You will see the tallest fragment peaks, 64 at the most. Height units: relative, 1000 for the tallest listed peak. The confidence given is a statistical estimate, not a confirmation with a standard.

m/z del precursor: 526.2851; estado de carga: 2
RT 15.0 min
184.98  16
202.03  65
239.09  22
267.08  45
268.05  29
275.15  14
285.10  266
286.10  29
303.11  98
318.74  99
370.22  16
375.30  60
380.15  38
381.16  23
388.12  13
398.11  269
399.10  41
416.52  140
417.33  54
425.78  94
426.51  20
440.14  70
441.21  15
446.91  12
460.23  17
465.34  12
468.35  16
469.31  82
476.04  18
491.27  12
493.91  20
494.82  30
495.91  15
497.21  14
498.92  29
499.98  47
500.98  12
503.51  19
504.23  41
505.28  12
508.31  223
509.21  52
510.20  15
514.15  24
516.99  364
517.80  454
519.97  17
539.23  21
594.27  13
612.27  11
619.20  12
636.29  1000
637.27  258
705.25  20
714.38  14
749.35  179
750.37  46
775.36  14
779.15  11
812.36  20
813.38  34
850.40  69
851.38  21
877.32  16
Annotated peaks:
440.14  y3
539.23  y4
636.29  y5
318.74  y5(2+)
850.40  y7
425.78  y7(2+)
469.31  y8(2+)
202.03  b2
398.11  b4-H2O
285.10  b3-H2O or y2-H2O
303.11  b3 or y2
749.35  y6 or b7
516.99  precursor-H2O(2+)
441.21  y3+i
637.27  y5+i
851.38  y7+i
Putative IDs: {"NSTLPVHQR": "99%"}
Calculated monoisotopic mass: 1050.5570 Da | Mass error: -1.3 ppm | Explained intensity: 61% | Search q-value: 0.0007

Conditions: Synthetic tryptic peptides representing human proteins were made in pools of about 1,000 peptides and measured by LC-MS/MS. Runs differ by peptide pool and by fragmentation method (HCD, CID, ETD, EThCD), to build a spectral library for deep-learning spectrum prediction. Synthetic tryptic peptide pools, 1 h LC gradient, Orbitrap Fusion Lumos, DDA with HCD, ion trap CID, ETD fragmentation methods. Sample details: run type: standard; material: synthetic tryptic peptide pool. Which fragmentation method? CID. Fragments were measured at unit resolution, so match them within 0.5 m/z. These are synthetic peptides, not a digest.